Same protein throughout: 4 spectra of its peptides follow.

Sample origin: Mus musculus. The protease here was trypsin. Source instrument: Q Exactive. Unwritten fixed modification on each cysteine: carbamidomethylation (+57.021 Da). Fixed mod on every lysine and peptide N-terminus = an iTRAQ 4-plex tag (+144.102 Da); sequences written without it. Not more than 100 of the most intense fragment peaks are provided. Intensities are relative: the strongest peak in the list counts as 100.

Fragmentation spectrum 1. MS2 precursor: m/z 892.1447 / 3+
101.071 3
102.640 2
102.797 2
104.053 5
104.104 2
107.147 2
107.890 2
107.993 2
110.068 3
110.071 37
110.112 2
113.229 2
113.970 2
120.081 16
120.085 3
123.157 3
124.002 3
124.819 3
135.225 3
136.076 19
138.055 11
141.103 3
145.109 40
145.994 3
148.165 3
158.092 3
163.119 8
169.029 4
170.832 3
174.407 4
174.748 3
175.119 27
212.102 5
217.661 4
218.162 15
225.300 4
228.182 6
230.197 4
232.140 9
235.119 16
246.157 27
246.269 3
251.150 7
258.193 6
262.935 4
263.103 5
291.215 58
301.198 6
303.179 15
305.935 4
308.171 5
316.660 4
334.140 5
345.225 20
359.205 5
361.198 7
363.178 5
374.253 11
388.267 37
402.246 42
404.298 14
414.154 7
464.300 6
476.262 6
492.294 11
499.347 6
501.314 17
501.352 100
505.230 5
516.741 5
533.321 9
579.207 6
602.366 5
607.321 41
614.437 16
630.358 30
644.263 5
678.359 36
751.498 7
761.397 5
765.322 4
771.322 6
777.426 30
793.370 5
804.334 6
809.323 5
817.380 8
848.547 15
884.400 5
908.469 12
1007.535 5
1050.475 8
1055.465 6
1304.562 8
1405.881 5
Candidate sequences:
1) TVFDAVMVCSGHHIQPHLPLK (0.99)
Interpreted peaks: 291.215 (y1+) | 404.298 (y2+) | 501.352 (y3+) | 614.437 (y4+) | 751.498 (y5+) | 848.547 (y6+) | 246.157 (b1+) | 345.225 (b2+) | 492.294 (b3+) | 607.321 (b4+) | 678.359 (b5+) | 777.426 (b6+) | 908.469 (b7+) | 1007.535 (b8+) | 793.370 (b13++) | 218.162 (a1+) | 464.300 (a3+) | 235.119 (int. PH) | 251.150 (int. HI) | 263.103 (int. FD) | 334.140 (int. FDA) | 363.178 (int. QPH) | 476.262 (int. HIQP) | 101.071 (immonium Q) | 104.053 (immonium M) | 110.071 (immonium H) | 120.081 (immonium F) | 145.109 (cleaved tag)

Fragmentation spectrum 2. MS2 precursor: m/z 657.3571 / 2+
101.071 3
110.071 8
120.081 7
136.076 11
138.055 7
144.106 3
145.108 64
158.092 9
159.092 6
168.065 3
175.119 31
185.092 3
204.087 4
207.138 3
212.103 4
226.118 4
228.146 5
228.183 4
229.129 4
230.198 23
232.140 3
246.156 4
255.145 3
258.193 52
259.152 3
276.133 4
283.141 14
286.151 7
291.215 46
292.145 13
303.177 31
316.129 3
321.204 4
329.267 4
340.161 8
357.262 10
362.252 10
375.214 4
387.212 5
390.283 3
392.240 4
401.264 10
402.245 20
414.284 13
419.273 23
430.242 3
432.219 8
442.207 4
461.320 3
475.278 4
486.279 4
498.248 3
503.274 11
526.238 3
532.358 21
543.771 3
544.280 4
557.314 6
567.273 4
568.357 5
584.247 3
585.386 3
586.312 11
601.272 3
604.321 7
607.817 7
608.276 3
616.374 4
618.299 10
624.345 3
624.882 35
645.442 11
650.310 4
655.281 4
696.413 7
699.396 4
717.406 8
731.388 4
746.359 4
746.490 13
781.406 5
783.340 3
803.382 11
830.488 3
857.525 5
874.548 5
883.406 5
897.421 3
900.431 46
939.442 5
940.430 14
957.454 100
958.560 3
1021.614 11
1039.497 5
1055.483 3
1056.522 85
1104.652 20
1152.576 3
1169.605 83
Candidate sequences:
1) LVGPGQWEGAR (0.99)
Interpreted peaks: 175.119 (y1+) | 246.156 (y2+) | 303.177 (y3+) | 432.219 (y4+) | 618.299 (y5+) | 746.359 (y6+) | 803.382 (y7+) | 900.431 (y8+) | 957.454 (y9+) | 1056.522 (y10+) | 258.193 (b1+) | 357.262 (b2+) | 414.284 (b3+) | 568.357 (b5+) | 696.413 (b6+) | 158.092 (y1-NH3+) | 228.146 (y2-H2O+) | 229.129 (y2-NH3+) | 286.151 (y3-NH3+) | 601.272 (y5-NH3+) | 883.406 (y8-NH3+) | 442.207 (y8-NH3++) | 939.442 (y9-H2O+) | 940.430 (y9-NH3+) | 1039.497 (y10-NH3+) | 230.198 (a1+) | 329.267 (a2+) | 212.103 (int. GPG) | 283.141 (int. PGQ) | 316.129 (int. WE) | 340.161 (int. GPGQ) | 655.281 (int. PGQWEG) | 101.071 (immonium Q) | 159.092 (immonium W) | 145.108 (cleaved tag)

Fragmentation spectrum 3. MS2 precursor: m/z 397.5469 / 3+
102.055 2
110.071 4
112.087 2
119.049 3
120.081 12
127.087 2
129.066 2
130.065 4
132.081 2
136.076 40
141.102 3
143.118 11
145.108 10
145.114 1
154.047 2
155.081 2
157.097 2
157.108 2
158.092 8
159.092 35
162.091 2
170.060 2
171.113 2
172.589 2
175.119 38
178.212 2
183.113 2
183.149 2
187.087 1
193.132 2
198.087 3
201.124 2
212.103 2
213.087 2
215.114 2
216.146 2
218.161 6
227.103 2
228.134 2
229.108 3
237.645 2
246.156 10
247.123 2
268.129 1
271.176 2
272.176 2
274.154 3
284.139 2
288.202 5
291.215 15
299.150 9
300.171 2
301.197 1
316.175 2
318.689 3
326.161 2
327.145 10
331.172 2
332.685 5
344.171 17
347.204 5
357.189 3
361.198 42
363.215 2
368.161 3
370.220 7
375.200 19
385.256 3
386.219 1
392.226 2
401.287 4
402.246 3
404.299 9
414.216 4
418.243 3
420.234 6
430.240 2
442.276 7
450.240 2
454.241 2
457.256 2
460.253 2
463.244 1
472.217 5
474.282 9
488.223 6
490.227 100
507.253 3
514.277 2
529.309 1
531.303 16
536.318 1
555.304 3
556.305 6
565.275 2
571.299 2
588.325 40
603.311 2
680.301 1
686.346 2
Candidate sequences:
1) TEDIGGLWR (0.99)
Interpreted peaks: 175.119 (y1+) | 361.198 (y2+) | 474.282 (y3+) | 237.645 (y3++) | 531.303 (y4+) | 588.325 (y5+) | 246.156 (b1+) | 375.200 (b2+) | 490.227 (b3+) | 603.311 (b4+) | 157.108 (y1-H2O+) | 158.092 (y1-NH3+) | 344.171 (y2-NH3+) | 172.589 (y2-NH3++) | 457.256 (y3-NH3+) | 514.277 (y4-NH3+) | 571.299 (y5-NH3+) | 357.189 (b2-H2O+) | 472.217 (b3-H2O+) | 218.161 (a1+) | 347.204 (a2+) | 143.118 (int. IG-CO) | 171.113 (int. IG) | 228.134 (int. IGG) | 272.176 (int. LW-CO) | 300.171 (int. LW) | 414.216 (int. GGLW) | 102.055 (immonium E) | 112.087 (immonium R-NH3) | 159.092 (immonium W) | 145.108 (cleaved tag)

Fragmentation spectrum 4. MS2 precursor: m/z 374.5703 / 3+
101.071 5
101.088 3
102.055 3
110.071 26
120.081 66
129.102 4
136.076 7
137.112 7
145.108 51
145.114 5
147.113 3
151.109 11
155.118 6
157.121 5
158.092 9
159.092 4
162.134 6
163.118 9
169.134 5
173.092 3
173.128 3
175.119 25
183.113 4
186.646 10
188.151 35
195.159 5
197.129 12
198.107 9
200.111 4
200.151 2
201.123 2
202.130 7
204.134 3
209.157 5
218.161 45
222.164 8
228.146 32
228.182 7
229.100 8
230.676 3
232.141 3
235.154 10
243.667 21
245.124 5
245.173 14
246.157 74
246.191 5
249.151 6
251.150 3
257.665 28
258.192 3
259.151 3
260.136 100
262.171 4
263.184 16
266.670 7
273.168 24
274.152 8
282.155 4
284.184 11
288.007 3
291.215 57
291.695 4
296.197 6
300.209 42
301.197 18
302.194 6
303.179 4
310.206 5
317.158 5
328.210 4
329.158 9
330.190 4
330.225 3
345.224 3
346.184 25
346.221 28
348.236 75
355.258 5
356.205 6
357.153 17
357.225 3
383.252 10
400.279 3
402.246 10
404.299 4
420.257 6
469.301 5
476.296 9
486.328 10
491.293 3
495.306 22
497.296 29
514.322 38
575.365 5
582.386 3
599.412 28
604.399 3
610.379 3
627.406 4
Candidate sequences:
1) RVNLFGK (0.99)
Interpreted peaks: 291.215 (y1+) | 348.236 (y2+) | 495.306 (y3+) | 151.109 (b1++) | 400.279 (b2+) | 514.322 (b3+) | 257.665 (b3++) | 627.406 (b4+) | 330.225 (y2-H2O+) | 383.252 (b2-NH3+) | 497.296 (b3-NH3+) | 249.151 (b3-NH3++) | 610.379 (b4-NH3+) | 486.328 (a3+) | 599.412 (a4+) | 120.081 (immonium F) | 145.108 (cleaved tag)

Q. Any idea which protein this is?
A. Dimethylaniline monooxygenase [N-oxide-forming] 2 (Fmo2, Q8K2I3).

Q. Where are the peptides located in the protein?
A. TEDIGGLWR (34-42), TVFDAVMVCSGHHIQPHLPLK (138-158), RVNLFGK (416-422), LVGPGQWEGAR (475-485).

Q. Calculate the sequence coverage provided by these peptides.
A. They account for 48 of the protein's 535 residues (9%).